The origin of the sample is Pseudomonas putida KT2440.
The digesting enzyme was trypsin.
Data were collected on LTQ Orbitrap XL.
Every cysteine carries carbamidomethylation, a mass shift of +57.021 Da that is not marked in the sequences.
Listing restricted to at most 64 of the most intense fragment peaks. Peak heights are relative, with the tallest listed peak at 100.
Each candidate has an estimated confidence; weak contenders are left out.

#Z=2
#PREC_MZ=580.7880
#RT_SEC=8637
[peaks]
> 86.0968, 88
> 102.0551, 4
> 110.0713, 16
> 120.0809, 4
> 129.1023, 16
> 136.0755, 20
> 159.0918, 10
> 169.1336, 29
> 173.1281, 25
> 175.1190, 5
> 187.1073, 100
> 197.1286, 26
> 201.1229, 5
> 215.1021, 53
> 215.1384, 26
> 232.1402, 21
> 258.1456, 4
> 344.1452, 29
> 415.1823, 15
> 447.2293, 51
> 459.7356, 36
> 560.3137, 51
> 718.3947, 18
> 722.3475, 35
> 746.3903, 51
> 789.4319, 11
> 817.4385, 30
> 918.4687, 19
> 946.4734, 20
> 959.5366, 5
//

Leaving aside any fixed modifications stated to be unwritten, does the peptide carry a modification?
No reportable modification.

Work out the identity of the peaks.
187.1073: a2, 86.0968: L/I immonium, 215.1021: b2, 447.2293: y4, 560.3137: y5, 746.3903: y6, 817.4385: y7, 344.1452: b3, 173.1281: int(IS-CO), 232.1402: y2, 946.4734: y8, 415.1823: b4, 159.0918: W immonium, 201.1229: int(IS), 175.1190: y1, 102.0551: E immonium

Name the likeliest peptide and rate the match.
DVEAWISQGR
Assignment confidence: confident

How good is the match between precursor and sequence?
The theoretical m/z is 580.7884, which gives an error of -0.6 ppm.

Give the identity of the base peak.
m/z 187.1073 is labelled a2, which refers to the first 2 residues (DV), charge 1+, minus CO.